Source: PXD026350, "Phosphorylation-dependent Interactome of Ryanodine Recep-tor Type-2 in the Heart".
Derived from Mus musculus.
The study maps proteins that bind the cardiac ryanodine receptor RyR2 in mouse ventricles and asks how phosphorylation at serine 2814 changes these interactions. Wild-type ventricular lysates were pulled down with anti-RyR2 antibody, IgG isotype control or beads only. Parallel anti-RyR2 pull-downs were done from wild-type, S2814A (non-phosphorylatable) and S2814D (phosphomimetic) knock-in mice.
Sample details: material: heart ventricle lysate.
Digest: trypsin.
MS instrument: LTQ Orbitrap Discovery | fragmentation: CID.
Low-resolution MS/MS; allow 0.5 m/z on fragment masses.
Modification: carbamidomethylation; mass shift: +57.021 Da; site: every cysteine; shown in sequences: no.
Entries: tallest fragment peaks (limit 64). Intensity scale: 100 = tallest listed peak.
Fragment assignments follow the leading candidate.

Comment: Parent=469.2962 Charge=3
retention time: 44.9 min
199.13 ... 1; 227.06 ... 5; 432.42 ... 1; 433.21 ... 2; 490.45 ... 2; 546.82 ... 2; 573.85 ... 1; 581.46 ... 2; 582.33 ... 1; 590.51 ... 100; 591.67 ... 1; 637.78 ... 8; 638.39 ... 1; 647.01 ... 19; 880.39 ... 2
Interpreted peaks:
  227.06 b2
  490.45 y8 2+
  581.46 y10-H2O 2+
  590.51 y10 2+
  637.78 y11-H2O 2+
  647.01 y11 2+
Candidates: {"LLSLVEKVTYLK": "99%"}
Molecular formula: C67H116N14O18; Mass error: +5.4 ppm; Matched intensity: 92%; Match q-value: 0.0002; Species: Mus musculus; Precursor neutral mass: 1404.867 Da